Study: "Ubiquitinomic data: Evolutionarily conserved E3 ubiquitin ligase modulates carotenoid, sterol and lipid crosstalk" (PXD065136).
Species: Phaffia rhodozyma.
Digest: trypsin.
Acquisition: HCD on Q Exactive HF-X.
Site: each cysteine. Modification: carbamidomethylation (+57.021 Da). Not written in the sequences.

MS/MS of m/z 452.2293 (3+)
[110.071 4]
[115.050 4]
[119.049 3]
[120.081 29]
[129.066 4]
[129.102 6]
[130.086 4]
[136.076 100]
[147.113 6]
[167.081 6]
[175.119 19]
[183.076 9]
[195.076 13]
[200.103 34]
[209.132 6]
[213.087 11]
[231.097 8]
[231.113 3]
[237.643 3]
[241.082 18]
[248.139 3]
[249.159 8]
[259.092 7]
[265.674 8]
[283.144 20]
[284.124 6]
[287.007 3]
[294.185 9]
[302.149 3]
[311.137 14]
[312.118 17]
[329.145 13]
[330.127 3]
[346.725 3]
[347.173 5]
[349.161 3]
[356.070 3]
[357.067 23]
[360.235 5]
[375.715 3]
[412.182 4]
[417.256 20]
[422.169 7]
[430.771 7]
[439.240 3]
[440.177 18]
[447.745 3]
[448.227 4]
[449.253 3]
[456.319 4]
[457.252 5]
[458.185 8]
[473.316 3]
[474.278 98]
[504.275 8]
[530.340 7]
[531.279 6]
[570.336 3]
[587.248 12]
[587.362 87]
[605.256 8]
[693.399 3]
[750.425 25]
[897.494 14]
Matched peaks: imm(F) (120.081), imm(Y) (136.076), y1 (175.119), internal-AQ (200.103), y2(2+) (209.132), a2 (231.097), y3(2+) (237.643), b2-H2O (241.082), b2 (259.092), internal-FY-CO (283.144), y4(2+) (294.185), internal-FY (311.137), b3-H2O (312.118), internal-EAQ (329.145), b3 (330.127), internal-AQF (347.173), y5(2+) (375.715), y2 (417.256), b4-H2O (440.177), y6(2+) (449.253), y3-NH3 (457.252), b4 (458.185), y3 (474.278), y4-NH3 (570.336), b5-H2O (587.248), y4 (587.362), b5 (605.256), y5 (750.425), y6 (897.494)
Proposed peptides:
* EEAQFYLGK(gg)R, 99%
Molecular formula: C60H91N17O19 | Theoretical neutral mass: 1353.6677 Da | Precursor mass error: -1.2 ppm | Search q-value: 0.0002 | From protein: 60s ribosomal protein l33-a-like protein (A0A0F7SHC6) | Residues: 38-47